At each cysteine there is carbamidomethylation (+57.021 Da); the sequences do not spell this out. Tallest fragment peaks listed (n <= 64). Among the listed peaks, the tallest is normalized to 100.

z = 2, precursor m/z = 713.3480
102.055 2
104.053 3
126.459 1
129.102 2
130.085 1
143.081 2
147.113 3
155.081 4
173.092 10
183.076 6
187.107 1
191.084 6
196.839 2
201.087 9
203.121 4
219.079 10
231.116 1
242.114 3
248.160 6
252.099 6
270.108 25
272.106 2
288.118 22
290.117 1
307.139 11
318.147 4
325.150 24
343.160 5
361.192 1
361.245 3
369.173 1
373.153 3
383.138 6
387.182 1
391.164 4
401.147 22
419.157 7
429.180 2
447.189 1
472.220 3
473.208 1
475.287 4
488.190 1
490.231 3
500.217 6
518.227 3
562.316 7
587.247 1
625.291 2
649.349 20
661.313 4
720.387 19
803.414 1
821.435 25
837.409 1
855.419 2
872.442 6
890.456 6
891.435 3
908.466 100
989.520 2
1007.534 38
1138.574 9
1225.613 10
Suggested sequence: EASMVSTASSNLTK
Est. probability: 99%
Other candidates: none
Modified residues: none; Chemical formula: C57H100N16O24S; Share of listed intensity explained: 81%; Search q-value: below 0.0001; Source protein: Protein kinase domain-containing protein (SMACR_08748, A0A8S9A1P5); Residues whose order the peaks leave open: E1-A2
Peak annotations:
102.055 2 a1+
104.053 3 immonium M
126.459 1 unknown
129.102 2 y1-H2O+
130.085 1 y1-NH3+
143.081 2 unknown
147.113 3 y1+
155.081 4 unknown
173.092 10 a2+
183.076 6 b2-H2O+
187.107 1 internal-VS
191.084 6 internal-SM-CO
196.839 2 unknown
201.087 9 b2+
203.121 4 internal-MV-CO
219.079 10 internal-SM
231.116 1 internal-MV
242.114 3 unknown
248.160 6 y2+
252.099 6 unknown
270.108 25 b3-H2O+
272.106 2 internal-ASM-H2O
288.118 22 b3+
290.117 1 internal-ASM
307.139 11 unknown
318.147 4 internal-SMV
325.150 24 unknown
343.160 5 unknown
361.192 1 unknown
361.245 3 y3+
369.173 1 unknown
373.153 3 unknown
383.138 6 unknown
387.182 1 unknown
391.164 4 a4+
401.147 22 b4-H2O+
419.157 7 b4+
429.180 2 unknown
447.189 1 unknown
472.220 3 unknown
473.208 1 unknown
475.287 4 y4+
488.190 1 unknown
490.231 3 a5+
500.217 6 b5-H2O+
518.227 3 b5+
562.316 7 y5+
587.247 1 b6-H2O+
625.291 2 unknown
649.349 20 y6+
661.313 4 unknown
720.387 19 y7+
803.414 1 unknown
821.435 25 y8+
837.409 1 unknown
855.419 2 unknown
872.442 6 unknown
890.456 6 y9-H2O+
891.435 3 y9-NH3+
908.466 100 y9+
989.520 2 y10-H2O+
1007.534 38 y10+
1138.574 9 y11+
1225.613 10 y12+

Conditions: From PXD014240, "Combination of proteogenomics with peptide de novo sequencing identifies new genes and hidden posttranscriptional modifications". The sample was sourced from Sordaria macrospora. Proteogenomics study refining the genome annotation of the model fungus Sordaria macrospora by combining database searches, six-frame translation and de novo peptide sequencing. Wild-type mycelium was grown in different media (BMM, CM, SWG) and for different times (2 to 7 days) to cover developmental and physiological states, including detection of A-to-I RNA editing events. Conditions of this sample: strain: R19027 (wild type); genotype: wild type; genome: PRJNA391581; material: mycelium; time: 7 days; medium: BMM liquid medium; method: trypsin digestion, pH 8. Proteins were subjected to digestion with trypsin.